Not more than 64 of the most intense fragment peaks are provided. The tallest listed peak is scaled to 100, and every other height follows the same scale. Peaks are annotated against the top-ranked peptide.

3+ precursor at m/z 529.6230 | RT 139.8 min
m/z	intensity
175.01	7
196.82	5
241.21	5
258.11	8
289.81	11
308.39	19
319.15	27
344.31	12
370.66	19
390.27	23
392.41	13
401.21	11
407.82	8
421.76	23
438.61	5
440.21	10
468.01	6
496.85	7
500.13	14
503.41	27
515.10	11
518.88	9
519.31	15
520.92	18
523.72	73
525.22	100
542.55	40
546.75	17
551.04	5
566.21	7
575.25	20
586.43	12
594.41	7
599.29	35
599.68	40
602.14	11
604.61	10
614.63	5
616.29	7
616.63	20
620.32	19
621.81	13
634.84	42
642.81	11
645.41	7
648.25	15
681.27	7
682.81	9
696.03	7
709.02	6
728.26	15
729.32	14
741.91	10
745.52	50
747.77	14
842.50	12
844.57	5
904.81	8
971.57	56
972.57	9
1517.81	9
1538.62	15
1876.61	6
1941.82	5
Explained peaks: [(319.15, "y3 +DGK"), (390.27, "y4 +A"), (503.41, "y5 +I"), (745.52, "y7 +EI"), (842.50, "b6"), (421.76, "b6++"), (971.57, "b7 +E"), (542.55, "b8++ +I"), (599.68, "b9++ +I"), (634.84, "b10++ +A"), (523.72, "prec-H2O+++"), (972.57, "b7 isotope")]
Top candidate: HYIEWIEIIADGK
Reliability: 0.99
Modified residues: none | Elemental formula: C75H111N17O21 | Mass error: +20.8 ppm | Explained intensity: 39% | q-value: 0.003 | Observed mass: 1585.847 Da | Stretches of unproven order: H1-I6, D11-K13

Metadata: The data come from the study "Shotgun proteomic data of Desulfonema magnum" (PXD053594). The sample analysed here came from Desulfonema magnum str. Montpellier. Recorded for this sample: material: cells; medium: succinate; extract: whole-cell lysate, in-solution tryptic digest (shotgun). Cleaved with trypsin. The mass spectrometer was Bruker Daltonics amaZon series. Fragment masses are of low resolution, good to about 0.5 m/z.